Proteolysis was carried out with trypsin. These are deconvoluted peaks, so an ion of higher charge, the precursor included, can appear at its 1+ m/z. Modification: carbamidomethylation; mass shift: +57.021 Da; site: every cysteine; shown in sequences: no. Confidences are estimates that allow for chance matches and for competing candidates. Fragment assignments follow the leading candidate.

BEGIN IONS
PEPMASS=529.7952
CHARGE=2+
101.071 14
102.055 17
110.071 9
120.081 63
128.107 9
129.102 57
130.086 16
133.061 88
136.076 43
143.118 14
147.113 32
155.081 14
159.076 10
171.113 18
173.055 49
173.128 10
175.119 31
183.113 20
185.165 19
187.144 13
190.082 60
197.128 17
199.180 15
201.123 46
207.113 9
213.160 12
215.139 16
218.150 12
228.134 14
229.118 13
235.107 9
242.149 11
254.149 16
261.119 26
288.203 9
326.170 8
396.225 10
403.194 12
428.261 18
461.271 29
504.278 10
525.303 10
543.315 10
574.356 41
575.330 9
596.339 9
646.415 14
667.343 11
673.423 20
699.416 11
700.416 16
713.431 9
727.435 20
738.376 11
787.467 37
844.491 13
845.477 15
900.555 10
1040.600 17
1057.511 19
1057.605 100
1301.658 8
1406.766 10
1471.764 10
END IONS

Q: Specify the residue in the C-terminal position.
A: N, that is, asparagine.

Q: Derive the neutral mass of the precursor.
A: M = (m/z − 1.00728) × 2 = 1057.576 Da.

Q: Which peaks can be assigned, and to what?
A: 133.061 [y1], 190.082 [y2], 261.119 [y3], 403.194 [y5], 215.139 [b2], 543.315 [b5], 727.435 [b7], 173.055 [y2-NH3], 197.128 [b2-H2O], 525.303 [b5-H2O], 187.144 [a2], 101.071 [Q immonium]

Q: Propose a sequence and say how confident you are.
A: ITVTQLAAAGN - high, 99%

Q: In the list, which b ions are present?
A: b2, b5 and b7.

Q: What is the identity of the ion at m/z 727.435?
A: m/z 727.435 = b7; the first 7 residues (ITVTQLA), charge 1+.

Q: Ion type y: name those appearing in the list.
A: y1, y2, y3 and y5.